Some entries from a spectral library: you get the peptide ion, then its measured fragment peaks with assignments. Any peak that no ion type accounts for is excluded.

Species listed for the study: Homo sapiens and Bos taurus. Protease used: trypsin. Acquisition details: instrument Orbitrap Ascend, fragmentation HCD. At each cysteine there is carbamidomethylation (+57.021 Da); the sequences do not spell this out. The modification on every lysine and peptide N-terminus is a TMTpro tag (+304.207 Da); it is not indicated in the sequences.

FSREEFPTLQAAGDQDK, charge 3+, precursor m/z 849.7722
305.209|39 [cleaved tag]
451.314|100 [y1]
566.337|31 [y2]
694.393|42 [y3]
706.385|26 [b9++]
770.396|68 [b10++]
805.917|39 [b11++]
806.433|47 [b4-H2O]
841.453|38 [b12++]
844.111|62 [precursor-NH3+++]
866.461|77 [y5]
927.479|29 [b14++]
937.480|46 [y6]
991.483|20 [b15++]
1008.525|34 [y7]
1049.011|32 [b16++]
1100.564|27 [b6]
Posterior probability: 99%

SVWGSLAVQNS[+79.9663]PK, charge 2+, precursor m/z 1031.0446
305.212|20 [cleaved tag]
392.242|26 [b1]
451.317|28 [y1]
491.310|24 [b2]
548.367|100 [y2]
617.389|10 [y3-H3PO4]
677.388|14 [b3]
731.430|19 [y4-H3PO4]
821.441|16 [b5]
934.522|14 [b6]
982.055|7 [precursor-H3PO4++]
1005.559|20 [b7]
1104.635|19 [b8]
1105.629|24 [b8 M+1]
1415.756|11 [b11-H3PO4]
Posterior probability: 99%

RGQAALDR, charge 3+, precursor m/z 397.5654
158.092|13 [y1-NH3]
175.118|100 [y1]
273.119|9 [y2-NH3]
290.149|8 [y2]
305.212|7 [cleaved tag]
394.736|12 [b5++]
403.220|12 [y3]
474.259|21 [y4]
508.791|32 [b7++]
629.357|7 [b3-NH3]
730.378|19 [y7]
Posterior probability: 99%

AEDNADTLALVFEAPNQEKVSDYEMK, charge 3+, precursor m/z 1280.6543
376.248|31 [b1]
451.316|86 [y1]
582.351|36 [y2]
620.313|69 [b3]
805.406|33 [b5]
874.452|74 [y4]
920.415|78 [b6]
1021.457|55 [b7]
1038.529|100 [y12++]
1074.048|55 [y13++]
1076.498|54 [y6]
1134.546|57 [b8]
1175.590|33 [y7]
1205.561|95 [b9]
1318.661|100 [b10]
1417.745|93 [b11]
1693.816|41 [b13]
1764.847|34 [b14]
Posterior probability: 99%

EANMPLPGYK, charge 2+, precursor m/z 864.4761
305.210|17 [cleaved tag]
434.253|19 [b1]
451.315|37 [y1]
505.288|13 [b2]
619.330|33 [b3]
671.409|7 [y3]
722.381|13 [a4]
750.372|54 [b4]
768.447|100 [y4]
855.468|8 [precursor-H2O++]
855.959|19 [precursor-NH3++]
960.497|48 [b6]
978.586|41 [y6]
1114.562|11 [b8]
1294.711|10 [y9]
Posterior probability: 99%